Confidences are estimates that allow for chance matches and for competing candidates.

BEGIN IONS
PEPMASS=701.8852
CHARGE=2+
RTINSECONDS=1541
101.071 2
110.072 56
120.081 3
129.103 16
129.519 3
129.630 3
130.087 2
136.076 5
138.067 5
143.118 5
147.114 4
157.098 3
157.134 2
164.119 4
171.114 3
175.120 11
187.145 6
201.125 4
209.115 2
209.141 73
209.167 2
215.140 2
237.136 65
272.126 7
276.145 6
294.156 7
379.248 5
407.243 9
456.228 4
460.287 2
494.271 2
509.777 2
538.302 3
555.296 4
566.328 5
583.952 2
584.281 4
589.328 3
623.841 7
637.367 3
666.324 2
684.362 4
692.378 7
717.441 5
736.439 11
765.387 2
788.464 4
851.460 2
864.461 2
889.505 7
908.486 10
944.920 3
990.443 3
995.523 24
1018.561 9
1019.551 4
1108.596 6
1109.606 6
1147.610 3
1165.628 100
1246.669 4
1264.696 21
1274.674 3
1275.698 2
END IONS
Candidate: GVDIETAKEALTR (95%)
Modified residues: none
Formula: C59H103N17O22
Mass error: +6.8 ppm
Share of listed intensity explained: 15%
Protein: Large ribosomal subunit protein uL16 (rplP, A0A4P6HNT5)
Location: 108-120
Order taken from the database: G1-V2, A7-K8, A10-T12
Labelled peaks: y1 175.120, y4 460.287, y5 589.328, y7 788.464, y8 889.505, y9 1018.561, y9++ 509.777, y10++ 566.328, y11 1246.669, y11++ 623.841, b2 157.098, b3 272.126, b11-H2O 1109.606, b11-H2O++ 555.296, a2 129.103
Probably co-isolated: HVGLSGDVVYTVR, 2+, precursor 701.38. Ions: b2 237.136, b3 294.156, b4 407.243, b5 494.271, y4 538.302, y5 637.367, b7 666.324, y6 736.439, b8 765.387, y7 851.460, b9 864.461, y8 908.486, y9 995.523, y11 1165.628, y12 1264.696

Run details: Experimental condition: material: cells; genotype: wild type; treatment: electron donor: methanol; dose: 20 mM; medium: sulfate basal medium with cobalt and vitamin B12; time: mid-exponential phase. The proteins had been digested by trypsin. How were the spectra acquired? On Orbitrap Exploris 480, using HCD.